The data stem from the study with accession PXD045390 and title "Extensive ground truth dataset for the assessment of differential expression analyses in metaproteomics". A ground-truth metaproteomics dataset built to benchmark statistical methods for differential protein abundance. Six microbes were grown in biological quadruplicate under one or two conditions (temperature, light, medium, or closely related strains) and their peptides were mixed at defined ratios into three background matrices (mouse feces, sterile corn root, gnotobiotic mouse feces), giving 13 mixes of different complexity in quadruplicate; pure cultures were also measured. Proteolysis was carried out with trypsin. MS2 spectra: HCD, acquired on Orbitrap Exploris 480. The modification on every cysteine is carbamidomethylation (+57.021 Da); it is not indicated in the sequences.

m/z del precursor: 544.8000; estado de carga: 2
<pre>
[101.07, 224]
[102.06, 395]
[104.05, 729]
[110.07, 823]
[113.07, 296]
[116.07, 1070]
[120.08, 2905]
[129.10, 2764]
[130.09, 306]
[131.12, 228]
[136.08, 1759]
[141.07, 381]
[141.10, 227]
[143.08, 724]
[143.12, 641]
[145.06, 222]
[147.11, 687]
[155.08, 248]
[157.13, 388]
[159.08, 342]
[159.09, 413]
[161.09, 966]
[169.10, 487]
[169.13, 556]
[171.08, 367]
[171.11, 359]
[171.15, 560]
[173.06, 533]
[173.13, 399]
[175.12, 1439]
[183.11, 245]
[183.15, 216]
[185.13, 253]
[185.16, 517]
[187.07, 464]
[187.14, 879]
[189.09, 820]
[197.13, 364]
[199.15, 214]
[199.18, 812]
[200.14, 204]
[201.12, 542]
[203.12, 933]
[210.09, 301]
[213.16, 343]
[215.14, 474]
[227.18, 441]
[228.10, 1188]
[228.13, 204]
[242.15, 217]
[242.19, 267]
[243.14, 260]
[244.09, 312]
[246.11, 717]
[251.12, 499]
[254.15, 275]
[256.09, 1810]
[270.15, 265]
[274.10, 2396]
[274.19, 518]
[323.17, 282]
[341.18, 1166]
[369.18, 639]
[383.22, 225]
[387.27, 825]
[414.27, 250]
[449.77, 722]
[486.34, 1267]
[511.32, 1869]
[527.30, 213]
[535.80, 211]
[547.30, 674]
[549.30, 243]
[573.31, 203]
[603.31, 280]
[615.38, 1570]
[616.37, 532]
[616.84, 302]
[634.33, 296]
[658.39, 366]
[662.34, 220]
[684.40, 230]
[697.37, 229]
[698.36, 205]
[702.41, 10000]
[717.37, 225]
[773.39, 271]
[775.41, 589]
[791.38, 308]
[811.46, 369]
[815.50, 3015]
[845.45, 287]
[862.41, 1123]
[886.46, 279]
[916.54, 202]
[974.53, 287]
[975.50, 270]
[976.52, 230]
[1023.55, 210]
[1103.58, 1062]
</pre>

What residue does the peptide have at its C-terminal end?
Residue: arginine (R).

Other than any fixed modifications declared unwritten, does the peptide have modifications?
No, there is none to report.

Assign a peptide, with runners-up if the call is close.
{"DGTISEVLVR": "high"}

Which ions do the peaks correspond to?
102.06: imm(E), 145.06: a2, 173.06: b2, 175.12: y1, 246.11: a3, 256.09: b3-H2O, 274.10: b3, 274.19: y2, 369.18: b4-H2O, 387.27: y3, 449.77: y8-H2O(2+), 486.34: y4, 535.80: parent-H2O(2+), 615.38: y5, 684.40: y6-H2O, 702.41: y6, 815.50: y7, 916.54: y8
Probably mixed in: STVIKPANYFPGPLK, charge 3, m/z 544.64; its peaks: 147.11: y1, 189.09: b2, 414.27: y4, 511.32: y5, 658.39: y6, 974.53: b9, 1103.58: y10